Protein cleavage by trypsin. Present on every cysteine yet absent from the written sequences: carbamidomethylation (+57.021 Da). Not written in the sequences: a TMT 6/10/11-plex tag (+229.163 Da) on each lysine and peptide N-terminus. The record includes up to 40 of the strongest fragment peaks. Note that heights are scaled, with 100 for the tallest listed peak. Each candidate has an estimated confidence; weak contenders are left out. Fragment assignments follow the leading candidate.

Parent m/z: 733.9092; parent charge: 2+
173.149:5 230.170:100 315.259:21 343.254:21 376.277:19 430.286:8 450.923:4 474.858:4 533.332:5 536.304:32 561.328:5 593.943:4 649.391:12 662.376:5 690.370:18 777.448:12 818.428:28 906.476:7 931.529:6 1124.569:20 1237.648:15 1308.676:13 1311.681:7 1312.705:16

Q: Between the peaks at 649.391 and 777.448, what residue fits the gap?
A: Observed 128.057, residue mass 128.059, matched to glutamine (Q).

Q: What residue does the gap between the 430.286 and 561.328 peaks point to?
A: The spacing of 131.042 matches methionine (M), whose residue mass is 131.040.

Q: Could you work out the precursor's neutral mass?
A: 1465.804 Da, found by subtracting 1.00728 from the m/z and multiplying the difference by 2.

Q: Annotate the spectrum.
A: 230.170 -> intact tag, 315.259 -> a1, 343.254 -> b1, 376.277 -> y1, 430.286 -> b2, 533.332 -> a3, 536.304 -> y2, 561.328 -> b3, 649.391 -> y3, 662.376 -> a4, 690.370 -> b4, 777.448 -> y4, 818.428 -> b5, 1124.569 -> y7

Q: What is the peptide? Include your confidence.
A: {"LSMEQICK": "99%"}